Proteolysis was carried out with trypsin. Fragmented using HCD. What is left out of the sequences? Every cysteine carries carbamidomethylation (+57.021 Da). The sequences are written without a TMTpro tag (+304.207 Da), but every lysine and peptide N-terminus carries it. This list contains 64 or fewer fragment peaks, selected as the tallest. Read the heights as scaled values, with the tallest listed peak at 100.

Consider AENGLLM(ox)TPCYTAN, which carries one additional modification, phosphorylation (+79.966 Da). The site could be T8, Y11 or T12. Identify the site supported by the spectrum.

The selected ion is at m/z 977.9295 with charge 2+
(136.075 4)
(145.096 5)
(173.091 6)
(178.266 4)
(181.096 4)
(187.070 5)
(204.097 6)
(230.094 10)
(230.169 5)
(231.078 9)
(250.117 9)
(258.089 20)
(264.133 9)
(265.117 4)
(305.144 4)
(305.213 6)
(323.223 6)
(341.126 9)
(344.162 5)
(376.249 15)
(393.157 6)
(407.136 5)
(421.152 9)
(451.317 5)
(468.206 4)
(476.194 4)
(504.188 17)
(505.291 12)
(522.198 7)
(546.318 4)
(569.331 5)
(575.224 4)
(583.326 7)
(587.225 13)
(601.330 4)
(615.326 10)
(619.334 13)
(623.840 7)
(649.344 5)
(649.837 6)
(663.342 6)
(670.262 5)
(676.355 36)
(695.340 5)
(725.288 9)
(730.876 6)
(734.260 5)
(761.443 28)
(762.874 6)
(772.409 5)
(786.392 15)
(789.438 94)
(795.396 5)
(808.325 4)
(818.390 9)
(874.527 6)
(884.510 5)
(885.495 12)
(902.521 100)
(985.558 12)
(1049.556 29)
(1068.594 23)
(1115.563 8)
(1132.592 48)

Putting the modification on T8 matches y4+ at 468.206 and y6+ at 725.288; putting it on Y11 does not. Putting the modification on T8 matches y3+ at 305.144, y4+ at 468.206 and y6+ at 725.288; putting it on T12 does not. With the modification at T8, the peptide reads AENGLLM(ox)T(ph)PCYTAN.

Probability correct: 0.99
Peak annotations:
| m/z | ion |
|---|---|
| 136.075 | imm. Y |
| 145.096 | internal TA-CO |
| 173.091 | internal TA |
| 187.070 | y2-NH3+ |
| 204.097 | y2+ |
| 230.094 | internal PC-CO |
| 258.089 | internal PC |
| 265.117 | internal YT |
| 305.144 | y3+ |
| 305.213 | tag ion |
| 376.249 | b1+ |
| 421.152 | internal PCY |
| 468.206 | y4+ |
| 505.291 | b2+ |
| 522.198 | internal PCYT |
| 619.334 | b3+ |
| 676.355 | b4+ |
| 725.288 | y6+ |
| 761.443 | a5+ |
| 772.409 | b5-NH3+ |
| 789.438 | b5+ |
| 808.325 | y7-H3PO4+ |
| 874.527 | a6+ |
| 884.510 | b6-H2O+ |
| 885.495 | b6-NH3+ |
| 902.521 | b6+ |
| 985.558 | b7-CH4SO+ |
| 1049.556 | b7+ |
| 1132.592 | b8-H3PO4+ |